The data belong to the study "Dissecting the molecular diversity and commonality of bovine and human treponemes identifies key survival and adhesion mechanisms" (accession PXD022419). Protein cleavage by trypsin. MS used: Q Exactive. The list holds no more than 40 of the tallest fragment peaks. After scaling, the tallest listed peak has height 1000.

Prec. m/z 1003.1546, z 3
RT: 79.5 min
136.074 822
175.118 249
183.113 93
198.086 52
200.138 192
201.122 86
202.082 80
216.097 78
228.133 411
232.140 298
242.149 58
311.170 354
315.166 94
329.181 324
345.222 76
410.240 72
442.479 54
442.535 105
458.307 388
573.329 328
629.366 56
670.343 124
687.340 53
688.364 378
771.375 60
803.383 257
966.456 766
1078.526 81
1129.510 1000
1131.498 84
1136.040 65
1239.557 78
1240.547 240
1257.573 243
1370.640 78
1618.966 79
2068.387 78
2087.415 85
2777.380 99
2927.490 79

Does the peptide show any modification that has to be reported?
Modifications to report: none.

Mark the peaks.
imm Y (136.074) | y1 (175.118) | int TV-H2O (183.113) | int NT-H2O (198.086) | a2 (200.138) | int TV (201.122) | int SN (202.082) | int NT (216.097) | b2 (228.133) | y2 (232.140) | int LQ (242.149) | b3-H2O (311.170) | int NTV (315.166) | b3 (329.181) | y3 (345.222) | b4-H2O (410.240) | y4 (458.307) | y5 (573.329) | b7-NH3 (670.343) | y6 (688.364) | y7 (803.383) | y8 (966.456) | y9 (1129.510) | y10-H2O (1239.557) | y10-NH3 (1240.547) | y10 (1257.573) | y11 (1370.640)

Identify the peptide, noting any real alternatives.
INTVTGTLSDLTGYSNLQYYDDDLLGR [0.99]

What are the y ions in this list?
y1, y2, y3, y4, y5, y6, y7, y8, y9, y10 and y11.

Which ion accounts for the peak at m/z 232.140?
m/z 232.140 = y2; the last 2 residues (GR), charge 1+.

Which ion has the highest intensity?
Ion y9 is the peak at m/z 1129.510: the last 9 residues (YYDDDLLGR), charge 1+.

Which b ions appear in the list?
b2 and b3.